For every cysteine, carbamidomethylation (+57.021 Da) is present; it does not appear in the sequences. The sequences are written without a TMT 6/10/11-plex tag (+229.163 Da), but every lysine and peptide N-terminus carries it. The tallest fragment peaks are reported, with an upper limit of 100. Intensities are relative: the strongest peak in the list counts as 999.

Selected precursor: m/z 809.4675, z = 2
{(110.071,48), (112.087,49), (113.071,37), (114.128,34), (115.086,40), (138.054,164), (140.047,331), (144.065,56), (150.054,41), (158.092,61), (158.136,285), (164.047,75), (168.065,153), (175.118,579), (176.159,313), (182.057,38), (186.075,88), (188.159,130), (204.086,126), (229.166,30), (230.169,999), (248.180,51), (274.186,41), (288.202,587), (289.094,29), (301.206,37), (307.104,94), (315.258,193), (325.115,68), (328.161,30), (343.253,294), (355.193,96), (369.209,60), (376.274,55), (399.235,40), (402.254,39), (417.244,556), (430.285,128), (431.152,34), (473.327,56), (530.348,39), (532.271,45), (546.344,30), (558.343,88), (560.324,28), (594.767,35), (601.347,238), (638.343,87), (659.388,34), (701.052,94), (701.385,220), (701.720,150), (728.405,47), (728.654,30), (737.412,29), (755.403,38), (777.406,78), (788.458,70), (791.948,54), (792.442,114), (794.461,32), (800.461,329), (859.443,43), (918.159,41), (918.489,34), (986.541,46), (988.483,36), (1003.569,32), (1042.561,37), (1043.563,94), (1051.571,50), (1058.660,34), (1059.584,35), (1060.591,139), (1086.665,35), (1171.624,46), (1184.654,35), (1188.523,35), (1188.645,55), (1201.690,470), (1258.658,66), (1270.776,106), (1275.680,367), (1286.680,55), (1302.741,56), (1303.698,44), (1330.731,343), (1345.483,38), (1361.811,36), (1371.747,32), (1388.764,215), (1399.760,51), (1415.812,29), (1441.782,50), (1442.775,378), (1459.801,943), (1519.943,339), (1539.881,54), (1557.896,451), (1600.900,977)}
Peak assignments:
y1 +R: 175.118
y2 +L: 288.202
y3 +E: 417.244
y4 +D: 532.271
y6 +NK: 1003.569
y7 +G: 1060.591
y8 +Q: 1188.645
y9 +S: 1275.680
y9++: 638.343
b1 +L: 343.253
b2 +S: 430.285
b3 +Q: 558.343
b6 +GNK: 1086.665
b7 +D: 1201.690
b7++: 601.347
b8 +E: 1330.731
y1-NH3: 158.092
y3-H2O: 399.235
y6-NH3: 986.541
y7-NH3: 1043.563
y8-NH3: 1171.624
y9-NH3: 1258.658
b7-NH3: 1184.654
a1: 315.258
a3: 530.348
a8: 1302.741
precursor-H2O++: 800.461
imm(R-NH3): 112.087
intact tag: 230.169
Likeliest peptide: LSQGNKDELR, firm, 99%
Calculated monoisotopic mass: 1616.9252 Da
Mass error: -2.9 ppm
Explained intensity: 44%
Backbone bonds with an ion: 8 of 9
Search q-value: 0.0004
Protein: Uncharacterized protein (NEMVEDRAFT_v1g246748, A7SQE6)
Position in protein: 1037-1046
Protein's organism: Nematostella vectensis
Measured neutral mass: 1616.920 Da

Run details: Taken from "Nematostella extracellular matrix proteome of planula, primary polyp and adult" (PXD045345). The material is from Nematostella vectensis. Recorded for this sample: material: decellularized mesoglea (extracellular matrix). Proteins were digested with trypsin. Which instrument? Q Exactive.